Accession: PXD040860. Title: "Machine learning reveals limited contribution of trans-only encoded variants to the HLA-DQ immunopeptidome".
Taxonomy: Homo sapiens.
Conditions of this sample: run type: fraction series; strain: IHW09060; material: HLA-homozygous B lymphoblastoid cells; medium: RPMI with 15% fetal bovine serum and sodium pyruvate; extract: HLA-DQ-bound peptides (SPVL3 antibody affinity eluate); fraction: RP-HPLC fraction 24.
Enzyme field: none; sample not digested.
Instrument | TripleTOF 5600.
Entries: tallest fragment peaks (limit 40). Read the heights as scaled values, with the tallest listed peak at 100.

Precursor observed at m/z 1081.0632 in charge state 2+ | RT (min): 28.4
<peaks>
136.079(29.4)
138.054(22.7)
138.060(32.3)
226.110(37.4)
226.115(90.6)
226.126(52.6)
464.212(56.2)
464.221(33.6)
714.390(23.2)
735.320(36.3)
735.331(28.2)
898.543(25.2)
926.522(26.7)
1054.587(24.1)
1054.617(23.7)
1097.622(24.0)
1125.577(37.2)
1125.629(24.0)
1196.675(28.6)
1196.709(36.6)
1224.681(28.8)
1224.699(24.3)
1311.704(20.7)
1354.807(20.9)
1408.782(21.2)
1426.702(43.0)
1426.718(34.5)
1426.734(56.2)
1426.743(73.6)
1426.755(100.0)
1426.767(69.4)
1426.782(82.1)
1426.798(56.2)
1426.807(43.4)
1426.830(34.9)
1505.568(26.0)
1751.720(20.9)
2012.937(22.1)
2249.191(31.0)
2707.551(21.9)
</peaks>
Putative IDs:
  VERLSELVQAVSDPSSPQYG	probable
Chemical formula: C93H149N25O34
Error: +19.4 ppm
Intensity explained: 27%
Backbone bonds with an ion: 8 of 19
Fragment matches: y4+ = 464.212 | y7+ = 735.331 | b6+ = 714.390 | b8+ = 926.522 | b9+ = 1054.587 | b10+ = 1125.629 | b11+ = 1224.699 | b12+ = 1311.704 | b13+ = 1426.755 | a8+ = 898.543 | a10+ = 1097.622 | a11+ = 1196.709